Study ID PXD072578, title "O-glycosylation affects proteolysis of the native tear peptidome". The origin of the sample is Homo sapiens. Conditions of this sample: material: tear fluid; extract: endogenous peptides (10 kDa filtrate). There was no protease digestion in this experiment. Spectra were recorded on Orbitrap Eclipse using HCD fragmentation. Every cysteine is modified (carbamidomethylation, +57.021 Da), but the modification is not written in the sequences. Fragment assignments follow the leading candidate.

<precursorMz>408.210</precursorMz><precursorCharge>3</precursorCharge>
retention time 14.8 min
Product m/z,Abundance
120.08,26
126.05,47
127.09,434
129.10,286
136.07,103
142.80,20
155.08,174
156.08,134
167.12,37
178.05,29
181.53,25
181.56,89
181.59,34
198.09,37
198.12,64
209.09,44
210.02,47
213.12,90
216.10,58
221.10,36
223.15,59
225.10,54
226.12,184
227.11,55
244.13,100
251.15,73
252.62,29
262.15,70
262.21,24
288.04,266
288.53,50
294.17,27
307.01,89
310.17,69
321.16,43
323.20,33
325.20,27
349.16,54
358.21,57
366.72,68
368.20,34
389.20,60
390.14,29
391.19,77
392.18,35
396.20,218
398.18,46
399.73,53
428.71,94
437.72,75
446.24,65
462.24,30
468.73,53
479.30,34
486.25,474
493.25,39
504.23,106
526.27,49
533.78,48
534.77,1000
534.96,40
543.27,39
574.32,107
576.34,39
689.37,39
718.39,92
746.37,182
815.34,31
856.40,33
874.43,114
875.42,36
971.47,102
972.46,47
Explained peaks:
y4	446.24
y5	574.32
y6	689.37
y7	746.37
y8	874.43
y8++	437.72
y9++	486.25
y10++	534.77
b2	155.08
b8++	389.20
y8-H2O++	428.71
y10-NH3++	526.27
a2	127.09
internal-PQ-CO	198.12
internal-PQ	226.12
internal-DK	244.13
Hits:
1) GPPPQGDKSRSP	99%
Modifications: none; Formula: C51H83N17O18; Share of listed intensity explained: 48%; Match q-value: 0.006; Observed mass: 1221.608 Da; Residues the ladder does not order: G1-P2, S9-P12